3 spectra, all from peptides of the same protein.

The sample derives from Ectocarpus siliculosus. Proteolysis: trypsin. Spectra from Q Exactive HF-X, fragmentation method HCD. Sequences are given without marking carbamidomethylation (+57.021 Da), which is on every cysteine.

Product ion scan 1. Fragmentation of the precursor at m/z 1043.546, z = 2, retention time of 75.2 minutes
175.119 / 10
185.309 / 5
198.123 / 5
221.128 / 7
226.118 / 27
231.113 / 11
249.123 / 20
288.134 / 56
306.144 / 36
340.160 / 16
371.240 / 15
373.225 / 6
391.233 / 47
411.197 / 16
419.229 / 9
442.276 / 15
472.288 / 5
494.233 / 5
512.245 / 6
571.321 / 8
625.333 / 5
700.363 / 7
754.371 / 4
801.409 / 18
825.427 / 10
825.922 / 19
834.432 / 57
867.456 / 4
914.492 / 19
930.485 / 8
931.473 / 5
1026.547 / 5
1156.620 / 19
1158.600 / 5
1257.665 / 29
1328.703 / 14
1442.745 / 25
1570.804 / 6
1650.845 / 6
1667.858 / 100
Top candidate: FTGIPQNATLELTEEAPVR
Confidence: 99%
Labelled peaks:
m/z 175.119: y1 +R
m/z 371.240: y3 +PV
m/z 442.276: y4 +A
m/z 571.321: y5 +E
m/z 700.363: y6 +E
m/z 801.409: y7 +T
m/z 914.492: y8 +L
m/z 1156.620: y10 +LE
m/z 1257.665: y11 +T
m/z 1328.703: y12 +A
m/z 1442.745: y13 +N
m/z 1570.804: y14 +Q
m/z 1667.858: y15 +P
m/z 834.432: y15²⁺
m/z 249.123: b2 +FT
m/z 306.144: b3 +G
m/z 419.229: b4 +I
m/z 1650.845: y15-NH3
m/z 825.427: y15-H2O²⁺
m/z 825.922: y15-NH3²⁺
m/z 231.113: b2-H2O
m/z 288.134: b3-H2O
m/z 221.128: a2
m/z 391.233: a4
m/z 198.123: PQ-CO internal
m/z 226.118: PQ internal
m/z 340.160: PQN internal
m/z 411.197: PQNA internal
m/z 512.245: PQNAT internal
m/z 625.333: PQNATL internal

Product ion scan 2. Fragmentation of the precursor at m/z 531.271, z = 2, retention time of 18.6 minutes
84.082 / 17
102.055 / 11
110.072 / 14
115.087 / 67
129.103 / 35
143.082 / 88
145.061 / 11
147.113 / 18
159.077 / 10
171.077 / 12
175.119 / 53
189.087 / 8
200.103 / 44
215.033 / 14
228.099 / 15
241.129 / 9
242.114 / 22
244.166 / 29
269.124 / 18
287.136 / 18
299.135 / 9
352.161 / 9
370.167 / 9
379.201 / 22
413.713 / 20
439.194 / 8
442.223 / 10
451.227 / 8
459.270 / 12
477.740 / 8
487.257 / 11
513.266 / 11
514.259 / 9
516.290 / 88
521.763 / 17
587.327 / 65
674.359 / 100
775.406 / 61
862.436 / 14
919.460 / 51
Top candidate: AAGSTSAGGQVR
Confidence: 99%
Labelled peaks:
m/z 175.119: y1 +R
m/z 459.270: y4 +GQV
m/z 516.290: y5 +G
m/z 587.327: y6 +A
m/z 674.359: y7 +S
m/z 775.406: y8 +T
m/z 862.436: y9 +S
m/z 919.460: y10 +G
m/z 143.082: b2 +AA
m/z 200.103: b3 +G
m/z 287.136: b4 +S
m/z 379.201: y8-H2O²⁺
m/z 451.227: y10-H2O²⁺
m/z 269.124: b4-H2O
m/z 115.087: a2
m/z 145.061: GS internal
m/z 159.077: SA internal
m/z 171.077: ST-H2O internal
m/z 189.087: ST internal

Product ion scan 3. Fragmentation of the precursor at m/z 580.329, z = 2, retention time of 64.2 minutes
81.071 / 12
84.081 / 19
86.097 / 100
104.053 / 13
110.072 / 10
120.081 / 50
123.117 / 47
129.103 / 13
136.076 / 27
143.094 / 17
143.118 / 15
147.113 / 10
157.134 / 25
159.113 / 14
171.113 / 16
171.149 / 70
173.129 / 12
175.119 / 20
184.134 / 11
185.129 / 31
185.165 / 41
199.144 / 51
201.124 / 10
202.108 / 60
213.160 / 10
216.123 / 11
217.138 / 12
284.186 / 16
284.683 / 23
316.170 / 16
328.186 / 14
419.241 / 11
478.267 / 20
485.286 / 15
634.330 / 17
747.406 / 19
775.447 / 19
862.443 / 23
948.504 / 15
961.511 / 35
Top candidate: VVVDLSQPFR
Confidence: 99%
Labelled peaks:
m/z 175.119: y1 +R
m/z 419.241: y3 +PF
m/z 634.330: y5 +SQ
m/z 862.443: y7 +DL
m/z 961.511: y8 +V
m/z 199.144: b2 +VV
m/z 171.149: a2
m/z 173.129: LS-CO internal
m/z 201.124: LS internal
m/z 328.186: VDL internal
m/z 86.097: imm. L/I
m/z 120.081: imm. F

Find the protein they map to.
TUG ubiquitin-like domain-containing protein (Esi_0245_0032, D7FT66).

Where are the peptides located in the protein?
VVVDLSQPFR (52-61), FTGIPQNATLELTEEAPVR (62-80), AAGSTSAGGQVR (83-94).

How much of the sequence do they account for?
41 out of 233 residues (18%).